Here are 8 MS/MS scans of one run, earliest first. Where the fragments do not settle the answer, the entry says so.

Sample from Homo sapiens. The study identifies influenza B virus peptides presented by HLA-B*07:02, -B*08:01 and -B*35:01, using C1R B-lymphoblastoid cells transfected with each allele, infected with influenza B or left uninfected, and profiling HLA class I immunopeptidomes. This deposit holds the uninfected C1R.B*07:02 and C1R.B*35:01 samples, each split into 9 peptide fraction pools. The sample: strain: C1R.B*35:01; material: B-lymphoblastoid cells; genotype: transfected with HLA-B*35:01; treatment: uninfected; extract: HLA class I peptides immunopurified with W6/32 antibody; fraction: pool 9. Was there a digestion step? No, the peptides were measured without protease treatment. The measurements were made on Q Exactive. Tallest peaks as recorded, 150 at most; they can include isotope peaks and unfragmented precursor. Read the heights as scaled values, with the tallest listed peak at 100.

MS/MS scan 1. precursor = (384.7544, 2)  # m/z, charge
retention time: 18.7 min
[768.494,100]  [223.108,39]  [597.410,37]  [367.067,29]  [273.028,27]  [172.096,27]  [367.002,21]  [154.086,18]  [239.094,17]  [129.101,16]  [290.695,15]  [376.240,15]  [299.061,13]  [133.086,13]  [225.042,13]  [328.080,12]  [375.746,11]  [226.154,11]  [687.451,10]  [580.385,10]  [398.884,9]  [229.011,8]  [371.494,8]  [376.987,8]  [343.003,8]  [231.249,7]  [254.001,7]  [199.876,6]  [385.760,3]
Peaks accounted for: -
Rank 1: unknown

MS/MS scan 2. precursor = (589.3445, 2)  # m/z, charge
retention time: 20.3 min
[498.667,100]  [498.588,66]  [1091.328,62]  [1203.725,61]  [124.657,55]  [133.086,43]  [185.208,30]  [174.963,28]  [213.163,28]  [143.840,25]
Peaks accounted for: -
Rank 1: not identified

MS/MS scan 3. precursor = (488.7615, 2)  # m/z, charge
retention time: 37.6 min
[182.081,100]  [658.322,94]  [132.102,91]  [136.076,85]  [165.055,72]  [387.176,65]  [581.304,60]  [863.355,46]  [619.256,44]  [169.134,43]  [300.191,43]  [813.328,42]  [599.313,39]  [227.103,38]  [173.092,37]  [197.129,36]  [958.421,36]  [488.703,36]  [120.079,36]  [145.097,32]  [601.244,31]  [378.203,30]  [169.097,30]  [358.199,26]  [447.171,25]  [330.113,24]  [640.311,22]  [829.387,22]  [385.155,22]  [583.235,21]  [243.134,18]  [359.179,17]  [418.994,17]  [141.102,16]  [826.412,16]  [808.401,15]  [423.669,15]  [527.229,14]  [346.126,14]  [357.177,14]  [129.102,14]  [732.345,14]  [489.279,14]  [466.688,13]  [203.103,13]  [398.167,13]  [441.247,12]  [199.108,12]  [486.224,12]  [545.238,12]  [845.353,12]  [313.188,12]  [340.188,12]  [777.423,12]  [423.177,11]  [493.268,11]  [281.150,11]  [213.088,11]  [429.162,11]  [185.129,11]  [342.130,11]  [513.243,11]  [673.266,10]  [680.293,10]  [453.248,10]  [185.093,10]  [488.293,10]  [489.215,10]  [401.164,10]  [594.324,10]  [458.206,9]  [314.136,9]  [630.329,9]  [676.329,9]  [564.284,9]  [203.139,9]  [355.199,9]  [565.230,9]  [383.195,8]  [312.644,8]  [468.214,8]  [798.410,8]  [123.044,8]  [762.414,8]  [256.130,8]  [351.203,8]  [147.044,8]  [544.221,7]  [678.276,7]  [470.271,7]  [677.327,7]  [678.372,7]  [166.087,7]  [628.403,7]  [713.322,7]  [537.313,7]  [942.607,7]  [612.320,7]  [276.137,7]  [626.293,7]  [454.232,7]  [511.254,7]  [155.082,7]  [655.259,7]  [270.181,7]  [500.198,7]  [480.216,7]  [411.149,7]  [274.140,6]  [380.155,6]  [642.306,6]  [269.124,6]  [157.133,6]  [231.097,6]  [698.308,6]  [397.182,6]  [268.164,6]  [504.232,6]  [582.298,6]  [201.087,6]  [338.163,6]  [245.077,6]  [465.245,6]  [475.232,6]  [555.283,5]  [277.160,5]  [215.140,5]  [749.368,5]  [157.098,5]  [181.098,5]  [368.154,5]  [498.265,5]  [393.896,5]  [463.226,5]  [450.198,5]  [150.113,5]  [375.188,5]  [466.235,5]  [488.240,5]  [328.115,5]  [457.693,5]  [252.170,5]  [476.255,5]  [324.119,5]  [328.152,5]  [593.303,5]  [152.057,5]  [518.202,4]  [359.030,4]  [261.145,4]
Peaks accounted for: 182.081 y1 +Y; 281.150 y2 +V; 378.203 y3 +P; 185.129 b2 +LA; 313.188 b3 +Q; 441.247 b4 +Q; 498.265 b5 +G; 599.313 b6 +T; 581.304 b6-H2O; 582.298 b6-NH3; 777.423 b8-H2O; 157.133 a2; 470.271 a5; 136.076 Imm-Y
Rank 1: LAQQGTPVY
Assignment confidence: 95%
Also possible: nothing close
Mods: none; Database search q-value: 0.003

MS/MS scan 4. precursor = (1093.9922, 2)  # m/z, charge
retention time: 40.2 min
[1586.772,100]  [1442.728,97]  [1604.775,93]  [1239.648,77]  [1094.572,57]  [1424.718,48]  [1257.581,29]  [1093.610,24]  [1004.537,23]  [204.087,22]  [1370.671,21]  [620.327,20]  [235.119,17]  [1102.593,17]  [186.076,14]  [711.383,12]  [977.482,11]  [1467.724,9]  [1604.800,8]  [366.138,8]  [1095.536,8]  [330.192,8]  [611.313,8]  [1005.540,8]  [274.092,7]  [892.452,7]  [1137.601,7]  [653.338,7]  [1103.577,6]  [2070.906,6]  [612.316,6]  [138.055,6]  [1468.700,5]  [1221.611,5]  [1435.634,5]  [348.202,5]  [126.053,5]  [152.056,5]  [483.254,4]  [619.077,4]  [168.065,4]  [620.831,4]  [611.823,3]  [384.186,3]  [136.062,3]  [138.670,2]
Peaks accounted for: -
Rank 1: no reliable match

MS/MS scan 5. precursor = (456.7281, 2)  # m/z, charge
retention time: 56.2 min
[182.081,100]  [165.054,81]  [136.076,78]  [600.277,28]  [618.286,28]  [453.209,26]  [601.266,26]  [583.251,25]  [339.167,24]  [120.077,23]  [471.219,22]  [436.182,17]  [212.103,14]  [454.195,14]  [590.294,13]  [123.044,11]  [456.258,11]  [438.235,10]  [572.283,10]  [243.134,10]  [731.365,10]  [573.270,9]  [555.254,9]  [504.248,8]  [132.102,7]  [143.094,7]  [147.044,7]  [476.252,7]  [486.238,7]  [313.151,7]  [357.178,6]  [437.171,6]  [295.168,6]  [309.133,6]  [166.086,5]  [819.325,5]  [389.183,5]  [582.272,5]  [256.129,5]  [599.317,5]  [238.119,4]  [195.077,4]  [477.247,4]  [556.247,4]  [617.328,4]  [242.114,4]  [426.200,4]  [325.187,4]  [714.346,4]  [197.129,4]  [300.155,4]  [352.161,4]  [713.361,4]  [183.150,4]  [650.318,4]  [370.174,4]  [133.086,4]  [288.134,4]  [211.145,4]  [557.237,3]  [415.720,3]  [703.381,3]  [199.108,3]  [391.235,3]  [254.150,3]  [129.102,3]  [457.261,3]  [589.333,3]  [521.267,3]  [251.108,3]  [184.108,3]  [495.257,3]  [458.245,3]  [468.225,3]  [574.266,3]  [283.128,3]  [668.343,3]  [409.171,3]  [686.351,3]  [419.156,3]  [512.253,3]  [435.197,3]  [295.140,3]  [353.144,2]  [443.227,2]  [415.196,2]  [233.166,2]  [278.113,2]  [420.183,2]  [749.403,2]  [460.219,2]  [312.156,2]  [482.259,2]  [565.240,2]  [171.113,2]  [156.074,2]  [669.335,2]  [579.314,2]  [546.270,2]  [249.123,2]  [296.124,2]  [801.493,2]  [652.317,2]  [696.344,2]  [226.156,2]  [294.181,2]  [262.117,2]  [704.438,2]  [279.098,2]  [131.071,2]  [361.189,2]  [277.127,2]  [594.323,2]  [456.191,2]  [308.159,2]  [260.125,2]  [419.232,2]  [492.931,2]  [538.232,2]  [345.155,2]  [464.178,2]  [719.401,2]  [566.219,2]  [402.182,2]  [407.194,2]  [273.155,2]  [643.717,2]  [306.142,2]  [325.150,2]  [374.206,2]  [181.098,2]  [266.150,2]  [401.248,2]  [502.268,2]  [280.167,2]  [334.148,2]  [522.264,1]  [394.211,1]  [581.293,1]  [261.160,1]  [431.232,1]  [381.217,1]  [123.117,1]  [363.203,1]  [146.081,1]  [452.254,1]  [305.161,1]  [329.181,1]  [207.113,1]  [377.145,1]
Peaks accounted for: 182.081 y1 +Y; 295.168 y2 +L; 212.103 b2 +NP; 313.151 b3 +T; 370.174 b4 +G; 471.219 b5 +T; 618.286 b6 +F; 731.365 b7 +L; 195.077 b2-NH3; 295.140 b3-H2O; 296.124 b3-NH3; 352.161 b4-H2O; 353.144 b4-NH3; 453.209 b5-H2O; 454.195 b5-NH3; 600.277 b6-H2O; 601.266 b6-NH3; 713.361 b7-H2O; 714.346 b7-NH3; 184.108 a2; 443.227 a5; 590.294 a6; 703.381 a7; 171.113 internal-PT-CO; 181.098 internal-PT-H2O; 199.108 internal-PT; 233.166 internal-FL-CO; 238.119 internal-PTG-H2O; 242.114 internal-TGT-H2O; 249.123 internal-TF; 256.129 internal-PTG; 260.125 internal-TGT; 261.160 internal-FL; 357.178 internal-PTGT; 407.194 internal-TGTF; 419.232 internal-GTFL; 504.248 internal-PTGTF; 617.328 internal-PTGTFL; 136.076 Imm-Y
Rank 1: NPTGTFLY
Assignment confidence: 95%
Also possible: nothing close
Mods: none; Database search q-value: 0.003

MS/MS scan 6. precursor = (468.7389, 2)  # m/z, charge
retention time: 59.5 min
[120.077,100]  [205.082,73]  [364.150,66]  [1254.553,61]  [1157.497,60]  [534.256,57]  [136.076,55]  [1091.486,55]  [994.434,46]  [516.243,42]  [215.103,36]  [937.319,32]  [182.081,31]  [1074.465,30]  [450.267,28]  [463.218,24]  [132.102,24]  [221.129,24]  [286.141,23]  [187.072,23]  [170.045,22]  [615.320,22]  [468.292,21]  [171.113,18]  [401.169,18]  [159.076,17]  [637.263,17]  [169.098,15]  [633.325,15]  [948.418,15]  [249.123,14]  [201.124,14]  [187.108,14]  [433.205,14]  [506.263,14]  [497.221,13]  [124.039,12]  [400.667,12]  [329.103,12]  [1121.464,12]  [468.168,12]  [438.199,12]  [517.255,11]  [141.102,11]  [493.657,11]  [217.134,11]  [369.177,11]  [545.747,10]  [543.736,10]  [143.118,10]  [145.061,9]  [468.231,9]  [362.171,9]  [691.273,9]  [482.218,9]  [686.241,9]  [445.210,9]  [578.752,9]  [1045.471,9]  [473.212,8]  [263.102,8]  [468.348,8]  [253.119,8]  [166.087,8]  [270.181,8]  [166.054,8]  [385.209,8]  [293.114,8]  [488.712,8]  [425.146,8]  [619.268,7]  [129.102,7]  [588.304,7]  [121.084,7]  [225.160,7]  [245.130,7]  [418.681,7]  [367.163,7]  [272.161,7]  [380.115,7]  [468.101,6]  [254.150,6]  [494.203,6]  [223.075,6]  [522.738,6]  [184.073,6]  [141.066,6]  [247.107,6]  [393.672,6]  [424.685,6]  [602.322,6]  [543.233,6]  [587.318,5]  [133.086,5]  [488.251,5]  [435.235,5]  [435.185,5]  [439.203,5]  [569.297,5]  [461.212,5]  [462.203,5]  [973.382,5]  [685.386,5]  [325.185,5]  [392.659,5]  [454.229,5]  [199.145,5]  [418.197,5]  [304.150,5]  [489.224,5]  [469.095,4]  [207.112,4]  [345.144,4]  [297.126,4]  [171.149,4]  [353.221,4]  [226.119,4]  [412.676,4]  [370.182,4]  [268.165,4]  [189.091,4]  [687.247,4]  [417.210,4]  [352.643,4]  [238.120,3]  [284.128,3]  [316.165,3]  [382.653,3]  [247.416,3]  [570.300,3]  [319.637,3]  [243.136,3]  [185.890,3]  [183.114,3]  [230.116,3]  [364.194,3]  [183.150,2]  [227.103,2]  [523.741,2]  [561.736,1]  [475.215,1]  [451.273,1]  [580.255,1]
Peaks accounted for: 205.082 y2 +DA; 304.150 y3 +V; 249.123 b2 +TF; 364.150 b3 +D; 463.218 b4 +V; 534.256 b5 +A; 633.325 b6 +V; 187.072 y2-H2O; 286.141 y3-H2O; 385.209 y4-H2O; 445.210 b4-H2O; 516.243 b5-H2O; 615.320 b6-H2O; 221.129 a2; 506.263 a5; 270.181 internal-VAV; 362.171 internal-FDV; 433.205 internal-FDVA
Rank 1: TFDVAVVDA
Assignment confidence: 95%
Also possible: nothing close
Mods: none; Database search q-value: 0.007

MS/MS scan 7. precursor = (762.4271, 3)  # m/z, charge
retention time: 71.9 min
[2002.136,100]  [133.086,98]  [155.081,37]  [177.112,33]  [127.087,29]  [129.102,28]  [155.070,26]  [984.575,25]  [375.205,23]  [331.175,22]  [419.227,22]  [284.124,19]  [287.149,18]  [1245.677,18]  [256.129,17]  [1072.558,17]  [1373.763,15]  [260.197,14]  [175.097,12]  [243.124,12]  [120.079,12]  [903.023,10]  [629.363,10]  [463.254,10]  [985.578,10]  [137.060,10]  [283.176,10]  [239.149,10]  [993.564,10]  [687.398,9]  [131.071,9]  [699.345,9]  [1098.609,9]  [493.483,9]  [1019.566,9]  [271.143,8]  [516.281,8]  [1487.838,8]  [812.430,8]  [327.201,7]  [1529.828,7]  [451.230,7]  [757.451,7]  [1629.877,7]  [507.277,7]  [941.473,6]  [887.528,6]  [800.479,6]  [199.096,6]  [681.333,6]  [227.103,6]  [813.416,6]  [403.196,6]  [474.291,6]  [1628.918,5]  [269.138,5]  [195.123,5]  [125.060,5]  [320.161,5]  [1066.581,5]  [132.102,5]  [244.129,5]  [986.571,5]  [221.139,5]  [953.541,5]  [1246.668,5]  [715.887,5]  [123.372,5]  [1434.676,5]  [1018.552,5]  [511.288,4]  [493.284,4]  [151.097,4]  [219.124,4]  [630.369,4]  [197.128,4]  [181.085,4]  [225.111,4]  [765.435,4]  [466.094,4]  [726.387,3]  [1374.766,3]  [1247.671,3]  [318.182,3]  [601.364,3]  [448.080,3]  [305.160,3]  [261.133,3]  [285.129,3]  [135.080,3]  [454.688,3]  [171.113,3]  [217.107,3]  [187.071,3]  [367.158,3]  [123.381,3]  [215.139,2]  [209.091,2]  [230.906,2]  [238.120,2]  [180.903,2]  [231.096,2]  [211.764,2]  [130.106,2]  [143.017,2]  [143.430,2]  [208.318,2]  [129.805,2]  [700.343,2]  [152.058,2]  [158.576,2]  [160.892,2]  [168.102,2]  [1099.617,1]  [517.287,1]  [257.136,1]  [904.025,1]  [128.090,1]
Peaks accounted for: 132.102 y1 +I; 260.197 y2 +K; 474.291 y4 +VD; 687.398 y6 +NV; 800.479 y7 +L; 887.528 y8 +S; 984.575 y9 +P; 1098.609 y10 +N; 1245.677 y11 +F; 1373.763 y12 +K; 2002.136 y18; 155.081 b2 +GP; 284.124 b3 +E; 127.087 a2; 256.129 a3; 318.182 internal-GFL; 327.201 internal-LNV; 403.196 internal-PTGF; 419.227 internal-TGFL; 511.288 internal-PSLNV; 516.281 internal-PTGFL; 629.363 internal-PTGFLL; 120.079 Imm-F; 128.090 a2 M+1; 285.129 b3 M+1; 517.287 internal-PTGFL M+1; 630.369 internal-PTGFLL M+1; 985.578 y9 M+1; 1099.617 y10 M+1; 1374.766 y12 M+1
Rank 1: GPEPTGFLLKFNPSLNVVDKI
Assignment confidence: 99%
Also possible: nothing close
Mods: none; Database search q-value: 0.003

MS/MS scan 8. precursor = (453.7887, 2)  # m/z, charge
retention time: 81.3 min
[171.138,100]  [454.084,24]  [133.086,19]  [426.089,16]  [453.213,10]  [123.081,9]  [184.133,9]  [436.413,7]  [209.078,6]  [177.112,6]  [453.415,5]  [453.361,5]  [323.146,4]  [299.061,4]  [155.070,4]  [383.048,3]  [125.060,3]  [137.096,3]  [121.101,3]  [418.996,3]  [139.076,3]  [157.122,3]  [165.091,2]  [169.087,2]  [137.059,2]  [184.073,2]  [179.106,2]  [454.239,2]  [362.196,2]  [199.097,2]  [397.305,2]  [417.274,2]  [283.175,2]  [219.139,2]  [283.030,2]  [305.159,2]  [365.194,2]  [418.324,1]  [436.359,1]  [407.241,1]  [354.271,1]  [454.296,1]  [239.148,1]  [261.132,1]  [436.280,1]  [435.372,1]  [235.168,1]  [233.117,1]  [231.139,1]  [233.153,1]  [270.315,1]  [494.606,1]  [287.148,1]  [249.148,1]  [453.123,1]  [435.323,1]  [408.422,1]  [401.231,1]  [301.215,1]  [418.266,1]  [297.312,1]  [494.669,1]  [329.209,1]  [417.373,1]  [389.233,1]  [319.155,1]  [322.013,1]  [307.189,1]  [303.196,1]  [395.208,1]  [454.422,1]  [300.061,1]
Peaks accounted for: -
Rank 1: no reliable match